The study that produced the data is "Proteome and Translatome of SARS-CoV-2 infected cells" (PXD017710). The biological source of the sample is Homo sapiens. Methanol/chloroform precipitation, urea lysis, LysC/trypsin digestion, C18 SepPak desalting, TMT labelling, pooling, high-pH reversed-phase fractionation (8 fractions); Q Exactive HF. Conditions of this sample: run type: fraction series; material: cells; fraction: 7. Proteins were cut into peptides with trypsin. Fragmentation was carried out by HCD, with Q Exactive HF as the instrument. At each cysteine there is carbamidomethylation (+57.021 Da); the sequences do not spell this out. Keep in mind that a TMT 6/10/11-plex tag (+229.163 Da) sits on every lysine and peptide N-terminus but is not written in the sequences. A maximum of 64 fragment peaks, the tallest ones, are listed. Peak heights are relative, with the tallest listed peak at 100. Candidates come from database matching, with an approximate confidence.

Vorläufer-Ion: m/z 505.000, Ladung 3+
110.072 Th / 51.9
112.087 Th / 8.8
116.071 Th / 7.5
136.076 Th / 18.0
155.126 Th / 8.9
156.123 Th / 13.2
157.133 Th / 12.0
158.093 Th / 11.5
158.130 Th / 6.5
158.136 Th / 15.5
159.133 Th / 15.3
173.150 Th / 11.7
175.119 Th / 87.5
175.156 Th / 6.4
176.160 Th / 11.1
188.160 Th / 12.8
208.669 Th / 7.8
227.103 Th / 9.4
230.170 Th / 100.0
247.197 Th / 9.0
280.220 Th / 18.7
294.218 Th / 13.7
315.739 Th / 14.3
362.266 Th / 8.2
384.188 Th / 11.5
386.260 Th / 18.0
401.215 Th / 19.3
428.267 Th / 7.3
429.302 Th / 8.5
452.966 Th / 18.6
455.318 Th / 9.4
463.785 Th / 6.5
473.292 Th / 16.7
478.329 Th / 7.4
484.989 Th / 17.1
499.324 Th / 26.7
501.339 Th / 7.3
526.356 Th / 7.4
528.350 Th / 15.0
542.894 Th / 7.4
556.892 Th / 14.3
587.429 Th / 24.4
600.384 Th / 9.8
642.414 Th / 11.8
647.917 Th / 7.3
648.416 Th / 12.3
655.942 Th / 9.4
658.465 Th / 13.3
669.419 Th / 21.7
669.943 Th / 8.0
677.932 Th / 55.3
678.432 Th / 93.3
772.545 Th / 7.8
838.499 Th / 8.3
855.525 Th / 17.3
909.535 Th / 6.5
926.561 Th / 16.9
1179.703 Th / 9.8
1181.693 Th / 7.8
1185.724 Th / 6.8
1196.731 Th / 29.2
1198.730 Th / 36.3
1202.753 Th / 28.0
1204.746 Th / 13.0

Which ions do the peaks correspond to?
112.09  immonium R-NH3
158.09  y1-NH3
175.12  y1
230.17  cleaved tag
294.22  b1^2+
384.19  y3-NH3
401.22  y3
428.27  y5^2+
463.79  y6^2+
499.32  precursor-NH3^3+
526.36  APK internal
556.89  b4^2+
587.43  b1
658.47  b2
669.94  b6^2+
838.50  y5-NH3
855.53  y5
909.54  y6-NH3
926.56  y6

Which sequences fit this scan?
  KAPKPER, probability 0.90

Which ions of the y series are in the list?
y1, y3, y5 and y6.

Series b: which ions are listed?
b1, b2, b4 and b6.

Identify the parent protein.
RNA polymerase-associated protein CTR9 homolog (CTR9, Q6PD62), residues 993 to 999.

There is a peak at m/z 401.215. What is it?
m/z 401.215 is labelled y3, which refers to the last 3 residues (PER), charge 1+.